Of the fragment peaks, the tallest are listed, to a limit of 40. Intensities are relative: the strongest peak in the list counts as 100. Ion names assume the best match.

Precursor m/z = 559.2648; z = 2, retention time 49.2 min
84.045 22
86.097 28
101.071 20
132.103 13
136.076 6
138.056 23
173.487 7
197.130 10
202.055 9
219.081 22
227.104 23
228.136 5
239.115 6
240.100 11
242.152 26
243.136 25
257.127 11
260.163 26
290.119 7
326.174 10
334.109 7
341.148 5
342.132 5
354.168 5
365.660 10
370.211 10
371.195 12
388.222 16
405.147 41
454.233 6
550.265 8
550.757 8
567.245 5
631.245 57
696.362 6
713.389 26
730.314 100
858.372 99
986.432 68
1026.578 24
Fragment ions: y1+ (132.103) | y2+ (260.163) | y3+ (388.222) | y6+ (713.389) | b2+ (219.081) | b3+ (290.119) | b4+ (405.147) | b6+ (631.245) | b7+ (730.314) | b8+ (858.372) | b9+ (986.432) | y2-H2O+ (242.152) | y2-NH3+ (243.136) | y3-H2O+ (370.211) | y3-NH3+ (371.195) | y6-NH3+ (696.362) | b4-CH4SO+ (341.148) | b6-CH4SO+ (567.245) | precursor-H2O++ (550.265) | precursor-NH3++ (550.757) | int(PE) (227.104) | int(VQ) (228.136) | int(QQ) (257.127) | int(PEV) (326.174) | int(M[+15.9949]AD) (334.109) | int(DPE) (342.132) | int(PEVQ) (454.233) | immonium E-H2O (84.045) | immonium L/I (86.097) | immonium Q (101.071)
Top candidate: AM[+15.9949]ADPEVQQI
Confidence in the match: high, 99%
Molecular formula: C46H76N12O18S
Error: +2.6 ppm
Bond coverage: 7 of 9
Protein match: Stress-induced-phosphoprotein 1 (STIP1, P31948)
Residues: 489-498
Order not shown by the fragments: A1-M2, P5-E6

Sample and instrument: The sample originates from Homo sapiens. The experiment did not involve protease digestion of the sample. The mass spectrometer used for acquisition was Orbitrap Fusion.